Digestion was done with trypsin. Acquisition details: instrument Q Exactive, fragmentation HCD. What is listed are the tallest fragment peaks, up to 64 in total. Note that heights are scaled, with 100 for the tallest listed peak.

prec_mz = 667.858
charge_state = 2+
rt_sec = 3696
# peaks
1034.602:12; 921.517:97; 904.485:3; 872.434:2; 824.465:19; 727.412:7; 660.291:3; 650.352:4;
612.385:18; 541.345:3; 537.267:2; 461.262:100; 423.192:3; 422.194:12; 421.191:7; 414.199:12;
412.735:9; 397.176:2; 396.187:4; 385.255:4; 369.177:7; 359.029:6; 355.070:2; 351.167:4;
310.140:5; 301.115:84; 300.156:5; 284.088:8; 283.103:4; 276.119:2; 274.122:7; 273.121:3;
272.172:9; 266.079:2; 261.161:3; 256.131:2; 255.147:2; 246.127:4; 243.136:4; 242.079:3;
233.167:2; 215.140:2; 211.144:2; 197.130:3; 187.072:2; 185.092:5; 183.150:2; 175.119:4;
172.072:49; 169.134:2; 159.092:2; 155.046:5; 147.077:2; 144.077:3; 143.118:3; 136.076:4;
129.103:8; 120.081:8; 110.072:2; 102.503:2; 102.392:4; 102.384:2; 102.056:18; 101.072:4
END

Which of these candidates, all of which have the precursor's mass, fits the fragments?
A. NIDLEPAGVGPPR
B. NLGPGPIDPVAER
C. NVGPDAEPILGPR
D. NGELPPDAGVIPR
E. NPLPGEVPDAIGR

Best fit: D
Matched b and y ions stand at 2 for A, 1 for B, 2 for C, 14 for D and 2 for E.

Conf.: secure
Fragment matches: 102.06 = E immonium, 144.08 = a2, 155.05 = b2-NH3, 172.07 = b2, 175.12 = y1, 183.15 = internal LP-CO, 187.07 = internal GE, 211.14 = internal LP, 215.14 = internal EL-CO, 243.14 = internal EL, 255.15 = y2-NH3, 272.17 = y2, 273.12 = a3, 283.10 = b3-H2O, 284.09 = b3-NH3, 300.16 = internal GEL, 301.12 = b3, 310.14 = internal PPD, 385.26 = y3, 396.19 = b4-H2O, 397.18 = b4-NH3, 412.74 = y8(2+), 414.20 = b4, 461.26 = y9(2+), 537.27 = internal PPDAGV, 541.35 = y5, 612.39 = y6, 727.41 = y7, 824.47 = y8, 904.49 = y9-NH3, 921.52 = y9, 1034.60 = y10